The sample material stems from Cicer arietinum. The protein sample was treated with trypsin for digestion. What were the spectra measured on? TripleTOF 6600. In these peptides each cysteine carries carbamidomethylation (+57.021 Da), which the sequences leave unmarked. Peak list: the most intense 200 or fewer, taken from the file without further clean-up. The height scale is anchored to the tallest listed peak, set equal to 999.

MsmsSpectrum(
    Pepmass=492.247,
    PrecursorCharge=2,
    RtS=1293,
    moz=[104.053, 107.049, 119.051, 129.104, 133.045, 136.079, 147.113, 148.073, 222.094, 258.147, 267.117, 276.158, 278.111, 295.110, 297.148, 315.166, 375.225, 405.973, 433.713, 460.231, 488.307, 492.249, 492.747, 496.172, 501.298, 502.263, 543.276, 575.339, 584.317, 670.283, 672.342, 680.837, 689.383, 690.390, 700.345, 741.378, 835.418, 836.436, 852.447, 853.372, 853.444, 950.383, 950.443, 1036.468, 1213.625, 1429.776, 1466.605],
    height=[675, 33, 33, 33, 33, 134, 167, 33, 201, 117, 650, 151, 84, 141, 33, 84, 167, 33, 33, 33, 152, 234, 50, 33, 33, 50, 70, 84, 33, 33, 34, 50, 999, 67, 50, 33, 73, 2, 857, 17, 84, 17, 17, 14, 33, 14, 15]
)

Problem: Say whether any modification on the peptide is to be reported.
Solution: None.

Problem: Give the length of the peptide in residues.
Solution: Number of residues: 8.

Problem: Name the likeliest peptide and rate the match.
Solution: MYNSLVEK (prob. 99%)

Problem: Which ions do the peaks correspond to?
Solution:
m/z 104.053: immonium M
m/z 147.113: y(1)
m/z 258.147: y(2)-H2O
m/z 267.117: a(2)
m/z 276.158: y(2)
m/z 278.111: internal-YN
m/z 295.110: b(2)
m/z 315.166: internal-NSL
m/z 375.225: y(3)
m/z 488.307: y(4)
m/z 492.249: parent++
m/z 492.747: parent++ iso1
m/z 575.339: y(5)
m/z 689.383: y(6)
m/z 690.390: y(6) iso1
m/z 835.418: y(7)-NH3
m/z 852.447: y(7)
m/z 853.444: y(7) iso1

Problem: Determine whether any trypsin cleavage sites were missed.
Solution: It has none.

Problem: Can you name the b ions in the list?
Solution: b2.